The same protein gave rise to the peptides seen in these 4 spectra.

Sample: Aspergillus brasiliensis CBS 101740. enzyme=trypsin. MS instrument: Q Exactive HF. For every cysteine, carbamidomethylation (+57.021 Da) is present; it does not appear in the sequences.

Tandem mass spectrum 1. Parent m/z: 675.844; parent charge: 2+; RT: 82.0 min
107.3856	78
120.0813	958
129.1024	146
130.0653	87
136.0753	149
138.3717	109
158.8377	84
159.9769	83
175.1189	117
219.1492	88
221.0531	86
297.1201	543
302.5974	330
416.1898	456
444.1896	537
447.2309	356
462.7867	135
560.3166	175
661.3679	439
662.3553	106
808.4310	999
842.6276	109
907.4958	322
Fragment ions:
175.1189 y1
447.2309 y4
560.3166 y5
661.3679 y6
808.4310 y7
907.4958 y8
297.1201 b3
444.1896 b4
120.0813 imm F
Best match: (-17.03)-QNAFVFTIGSQR
Certainty: 99%

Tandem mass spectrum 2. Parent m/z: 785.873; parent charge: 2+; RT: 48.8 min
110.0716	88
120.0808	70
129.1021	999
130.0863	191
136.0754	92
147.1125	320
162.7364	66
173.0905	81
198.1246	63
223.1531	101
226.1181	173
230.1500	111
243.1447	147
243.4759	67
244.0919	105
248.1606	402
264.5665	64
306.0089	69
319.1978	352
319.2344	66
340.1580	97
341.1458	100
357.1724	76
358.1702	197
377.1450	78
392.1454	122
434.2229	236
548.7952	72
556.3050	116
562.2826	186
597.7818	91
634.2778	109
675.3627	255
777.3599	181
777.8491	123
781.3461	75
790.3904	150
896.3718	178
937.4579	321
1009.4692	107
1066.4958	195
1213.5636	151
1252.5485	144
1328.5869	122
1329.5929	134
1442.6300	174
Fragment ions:
147.1125 y1
248.1606 y2
319.1978 y3
434.2229 y4
562.2826 y5
675.3627 y6
790.3904 y7
937.4579 y8
1066.4958 y9
1213.5636 y10
1328.5869 y11
1442.6300 y12
243.1447 b2
358.1702 b3
634.2778 b5
781.3461 b6
896.3718 b7
1009.4692 b8
1252.5485 b10
129.1021 y1-H2O
130.0863 y1-NH3
230.1500 y2-H2O
226.1181 b2-NH3
340.1580 b3-H2O
341.1458 b3-NH3
777.3599 precursor-NH3++
173.0905 internal AT
244.0919 internal QD
357.1724 internal DIQ
377.1450 internal NDF
392.1454 internal DFE
120.0808 imm F
1329.5929 y11 13C
Best match: KNDFEFDIQDATK
Certainty: 99%

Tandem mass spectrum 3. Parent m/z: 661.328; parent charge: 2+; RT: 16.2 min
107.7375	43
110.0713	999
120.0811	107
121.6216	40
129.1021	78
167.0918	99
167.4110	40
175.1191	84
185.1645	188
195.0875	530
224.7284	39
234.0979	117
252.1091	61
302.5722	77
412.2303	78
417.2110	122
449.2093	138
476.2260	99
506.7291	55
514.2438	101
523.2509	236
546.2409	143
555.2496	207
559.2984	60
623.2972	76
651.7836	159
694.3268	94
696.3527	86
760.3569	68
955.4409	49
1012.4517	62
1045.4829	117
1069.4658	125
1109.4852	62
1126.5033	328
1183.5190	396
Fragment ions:
175.1191 y1
476.2260 y4
623.2972 y5
760.3569 y6
449.2093 y7++
1012.4517 y8
506.7291 y8++
1109.4852 y9
555.2496 y9++
412.2303 y4-CH4SO
559.2984 y5-CH4SO
696.3527 y6-CH4SO
417.2110 y7-CH4SO++
523.2509 y9-CH4SO++
546.2409 y9-H2O++
185.1645 a2
110.0713 imm H
120.0811 imm F
Best match: VIPDHHFPGM(+15.99)R
Certainty: 99%
Likely interfering peptide: HGGGGGGFGGGGFGSR, charge 2, m/z 660.80; its peaks: b2 195.0875, b3 252.1091, y8 694.3268, y11 955.4409, y14 1126.5033, y15 1183.5190

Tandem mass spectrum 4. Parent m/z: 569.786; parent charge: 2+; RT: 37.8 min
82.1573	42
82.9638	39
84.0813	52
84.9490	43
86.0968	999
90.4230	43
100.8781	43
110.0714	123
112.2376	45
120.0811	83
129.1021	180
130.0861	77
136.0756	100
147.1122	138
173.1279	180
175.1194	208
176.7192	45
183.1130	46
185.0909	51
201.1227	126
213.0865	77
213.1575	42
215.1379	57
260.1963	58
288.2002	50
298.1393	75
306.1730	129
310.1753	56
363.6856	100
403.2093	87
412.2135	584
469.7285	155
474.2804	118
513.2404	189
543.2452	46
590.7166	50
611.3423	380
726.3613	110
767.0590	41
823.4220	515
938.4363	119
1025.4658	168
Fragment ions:
175.1194 y1
288.2002 y2
474.2804 y3
611.3423 y4
306.1730 y4++
726.3613 y5
363.6856 y5++
823.4220 y6
412.2135 y6++
938.4363 y7
469.7285 y7++
1025.4658 y8
513.2404 y8++
201.1227 b2
403.2093 y6-H2O++
183.1130 b2-H2O
298.1393 b3-H2O
173.1279 a2
185.0909 internal DP-CO
213.0865 internal DP
86.0968 imm L/I
110.0714 imm H
Best match: ISDPDHWLR
Certainty: 99%

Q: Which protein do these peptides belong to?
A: Catalase (ASPBRDRAFT_35995, A0A1L9UYS1).

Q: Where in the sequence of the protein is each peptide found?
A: ISDPDHWLR (36-44), KNDFEFDIQDATK (297-309), QNAFVFTIGSQR (569-580), VIPDHHFPGMR (591-601).

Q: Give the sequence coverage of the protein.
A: 6% coverage, from 45 of 723 residues.